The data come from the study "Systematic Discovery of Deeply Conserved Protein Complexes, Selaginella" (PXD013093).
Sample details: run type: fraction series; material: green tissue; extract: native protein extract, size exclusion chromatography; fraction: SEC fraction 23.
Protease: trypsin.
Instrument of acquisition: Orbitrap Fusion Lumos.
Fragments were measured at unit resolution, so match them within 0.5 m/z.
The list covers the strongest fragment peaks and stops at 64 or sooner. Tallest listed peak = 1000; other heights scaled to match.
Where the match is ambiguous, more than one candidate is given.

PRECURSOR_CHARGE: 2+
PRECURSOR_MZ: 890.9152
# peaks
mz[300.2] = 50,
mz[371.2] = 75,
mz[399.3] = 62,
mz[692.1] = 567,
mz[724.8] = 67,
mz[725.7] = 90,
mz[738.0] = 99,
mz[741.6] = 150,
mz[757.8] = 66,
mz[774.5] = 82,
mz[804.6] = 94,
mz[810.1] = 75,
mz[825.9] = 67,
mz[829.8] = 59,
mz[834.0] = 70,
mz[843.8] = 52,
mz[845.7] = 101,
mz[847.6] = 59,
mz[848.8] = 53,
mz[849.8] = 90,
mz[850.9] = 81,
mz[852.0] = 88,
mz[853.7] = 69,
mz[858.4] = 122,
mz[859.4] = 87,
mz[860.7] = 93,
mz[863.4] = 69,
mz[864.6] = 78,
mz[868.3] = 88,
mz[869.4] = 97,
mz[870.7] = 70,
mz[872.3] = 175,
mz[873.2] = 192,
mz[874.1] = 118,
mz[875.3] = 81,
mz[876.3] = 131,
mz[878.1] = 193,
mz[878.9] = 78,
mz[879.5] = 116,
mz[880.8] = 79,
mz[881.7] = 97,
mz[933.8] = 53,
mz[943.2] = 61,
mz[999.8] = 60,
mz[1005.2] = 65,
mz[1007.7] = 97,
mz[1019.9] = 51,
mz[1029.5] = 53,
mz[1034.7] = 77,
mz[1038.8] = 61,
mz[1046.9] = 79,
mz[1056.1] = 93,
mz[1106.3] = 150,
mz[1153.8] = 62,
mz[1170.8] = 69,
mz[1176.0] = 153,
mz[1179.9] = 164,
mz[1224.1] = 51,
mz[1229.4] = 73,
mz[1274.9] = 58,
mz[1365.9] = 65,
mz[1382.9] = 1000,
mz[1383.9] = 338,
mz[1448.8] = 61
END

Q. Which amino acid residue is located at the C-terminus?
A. The residue is lysine (K).

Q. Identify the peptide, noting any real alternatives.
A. LADVPDYM[Oxidation]QGNEVWK
Match probability: 99%

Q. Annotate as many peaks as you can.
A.
mz,ion
399.3,b4
692.1,y11++
741.6,y12++
774.5,b7
860.7,y7
1007.7,y8
1153.8,y9-NH3
1170.8,y9
1382.9,y11
1383.9,y11 13C
1448.8,b13

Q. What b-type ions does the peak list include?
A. b4, b7 and b13.

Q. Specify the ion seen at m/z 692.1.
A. m/z 692.1 = y11++; the last 11 residues (PDYMQGNEVWK), charge 2+.